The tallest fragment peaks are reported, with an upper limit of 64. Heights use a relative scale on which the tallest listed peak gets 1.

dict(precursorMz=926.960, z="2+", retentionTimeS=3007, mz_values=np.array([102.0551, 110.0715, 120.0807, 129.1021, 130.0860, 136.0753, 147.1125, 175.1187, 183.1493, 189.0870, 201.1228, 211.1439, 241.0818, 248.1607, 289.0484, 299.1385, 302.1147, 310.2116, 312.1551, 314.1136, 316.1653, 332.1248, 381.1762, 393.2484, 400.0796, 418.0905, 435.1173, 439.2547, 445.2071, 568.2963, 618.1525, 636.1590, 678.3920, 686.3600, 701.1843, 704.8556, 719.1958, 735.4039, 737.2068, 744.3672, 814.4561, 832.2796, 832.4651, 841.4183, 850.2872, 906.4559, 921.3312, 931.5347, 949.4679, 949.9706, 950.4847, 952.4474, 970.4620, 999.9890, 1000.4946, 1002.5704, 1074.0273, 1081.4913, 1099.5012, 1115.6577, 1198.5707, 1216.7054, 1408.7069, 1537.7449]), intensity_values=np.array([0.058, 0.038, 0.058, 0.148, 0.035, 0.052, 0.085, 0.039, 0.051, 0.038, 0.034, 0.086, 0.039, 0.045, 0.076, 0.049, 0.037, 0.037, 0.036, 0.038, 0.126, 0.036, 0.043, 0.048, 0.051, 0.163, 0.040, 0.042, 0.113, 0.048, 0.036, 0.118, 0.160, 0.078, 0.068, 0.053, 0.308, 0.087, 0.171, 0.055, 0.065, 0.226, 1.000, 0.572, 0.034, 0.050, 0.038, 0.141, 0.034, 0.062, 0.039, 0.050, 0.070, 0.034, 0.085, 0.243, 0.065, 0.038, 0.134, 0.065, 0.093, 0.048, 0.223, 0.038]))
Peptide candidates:
  LW(ox)EPLVEEPPADQWK (75%)
  none of these (25%)
Measured neutral mass: 1851.905 Da
Fragment annotation: y1 = 147.11; y6 = 744.37; y7 = 841.42; y8 = 970.46; y9 = 1099.50; y10 = 1198.57; y12 = 1408.71; y12(2+) = 704.86; y13 = 1537.74; b2 = 316.17; b3 = 445.21; y1-H2O = 129.10; y1-NH3 = 130.09; y8-H2O = 952.45; y9-H2O = 1081.49; int. PLV = 310.21; int. PPAD = 381.18; int. EPLV = 439.25; int. PLVEE = 568.30; imm(E) = 102.06

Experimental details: Origin (species): Homo sapiens. Recorded for this sample: material: right atrium biopsy; clinical group: mitral valve regurgitation; fraction: 10. Digested with trypsin. Instrument: Q Exactive (fragmentation by HCD).